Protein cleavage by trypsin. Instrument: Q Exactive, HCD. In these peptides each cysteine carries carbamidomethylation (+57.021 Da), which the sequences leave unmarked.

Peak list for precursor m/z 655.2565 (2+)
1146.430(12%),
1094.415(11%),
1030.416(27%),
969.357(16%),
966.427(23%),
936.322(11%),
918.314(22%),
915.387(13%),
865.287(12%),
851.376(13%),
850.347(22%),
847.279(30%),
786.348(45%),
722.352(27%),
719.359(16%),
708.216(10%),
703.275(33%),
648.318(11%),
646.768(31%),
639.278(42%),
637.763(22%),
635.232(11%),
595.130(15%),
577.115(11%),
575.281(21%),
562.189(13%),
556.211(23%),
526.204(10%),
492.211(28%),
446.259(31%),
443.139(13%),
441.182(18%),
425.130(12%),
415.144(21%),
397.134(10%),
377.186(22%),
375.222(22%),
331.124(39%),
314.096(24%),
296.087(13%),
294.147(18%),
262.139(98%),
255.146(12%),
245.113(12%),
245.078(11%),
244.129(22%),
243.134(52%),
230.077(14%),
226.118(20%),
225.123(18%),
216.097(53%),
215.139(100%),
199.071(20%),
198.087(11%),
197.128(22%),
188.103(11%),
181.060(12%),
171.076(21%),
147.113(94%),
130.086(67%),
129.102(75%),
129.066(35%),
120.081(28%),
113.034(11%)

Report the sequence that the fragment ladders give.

Precursor record: m/z 655.2565 | charge 2+ | neutral mass 1308.498 Da.

y ions in order from the C-terminus, measured from water plus a proton (19.018):
y1 147.113: +128.095 = K
y2 294.147: +147.034 = M(+15.99)
y3 441.182: +147.035 = M(+15.99)
y4 556.211: +115.029 = D
y5 703.275: +147.064 = F
y6 850.347: +147.072 = F
y8 1094.415: +244.068 = a gap that fits D + E (order open)
From the end of the y ladder to the whole peptide (MH+): 215.09 = a gap that fits N + T, or Q + S (order open)

b ions read from the N-terminal end; the starting point is a proton (1.007):
b2 216.097: +215.090 = a gap that fits N + T, or Q + S (order open)
b3 331.124: +115.027 = D

From b 331.124, y 850.347 and the neutral mass: 129.04 = E

These steps get as far as {215.090}DEFFDM[Oxidation]M[Oxidation]K, leaving the gaps open.

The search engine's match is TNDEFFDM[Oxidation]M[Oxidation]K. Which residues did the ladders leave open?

TN weighs 215.091, for the gap of 215.090.
Peptide mass: 1308.500 Da (calculated).

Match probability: 99%
Interpreted peaks: 147.113 y1, 294.147 y2, 441.182 y3, 556.211 y4, 703.275 y5, 850.347 y6, 1094.415 y8, 216.097 b2, 331.124 b3, 129.102 y1-H2O, 130.086 y1-NH3, 377.186 y3-CH4SO, 492.211 y4-CH4SO, 639.278 y5-CH4SO, 786.348 y6-CH4SO, 915.387 y7-CH4SO, 1030.416 y8-CH4SO, 198.087 b2-H2O, 199.071 b2-NH3, 314.096 b3-NH3, 443.139 b4-NH3, 188.103 a2, 120.081 F immonium